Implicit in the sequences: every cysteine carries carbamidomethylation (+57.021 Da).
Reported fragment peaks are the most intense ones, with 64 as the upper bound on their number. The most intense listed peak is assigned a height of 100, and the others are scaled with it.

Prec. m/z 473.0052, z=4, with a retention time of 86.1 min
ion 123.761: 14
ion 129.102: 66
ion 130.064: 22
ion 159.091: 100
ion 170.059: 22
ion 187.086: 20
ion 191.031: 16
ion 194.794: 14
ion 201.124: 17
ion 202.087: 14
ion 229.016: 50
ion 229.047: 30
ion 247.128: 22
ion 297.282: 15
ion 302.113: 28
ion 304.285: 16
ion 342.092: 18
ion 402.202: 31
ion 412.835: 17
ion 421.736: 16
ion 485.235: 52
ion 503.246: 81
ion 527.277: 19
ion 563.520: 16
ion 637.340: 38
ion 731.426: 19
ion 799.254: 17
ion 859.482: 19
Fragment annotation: y2 247.128, y6 731.426, y7 859.482, y10(2+) 637.340, b4 402.202, b5 503.246, y7-NH3(2+) 421.736, b5-H2O 485.235, int WD 302.113, imm W 159.091
Leading candidate: KSADTLWDIQKDLKDL [highly likely, 90%]
Modifications: none
Molecular formula: C84H137N21O28
Bond coverage: 6 of 15
Stretches of unproven order: K1-D4, W7-I9, K11-K14, D15-L16

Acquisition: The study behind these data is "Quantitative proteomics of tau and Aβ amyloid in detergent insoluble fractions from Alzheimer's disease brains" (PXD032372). Sample from Homo sapiens. Experimental condition: material: frontal cortex; clinical group: Alzheimer's disease. Cleaved with Lys-N. The mass spectrometer used was Orbitrap Eclipse, with HCD as the fragmentation method.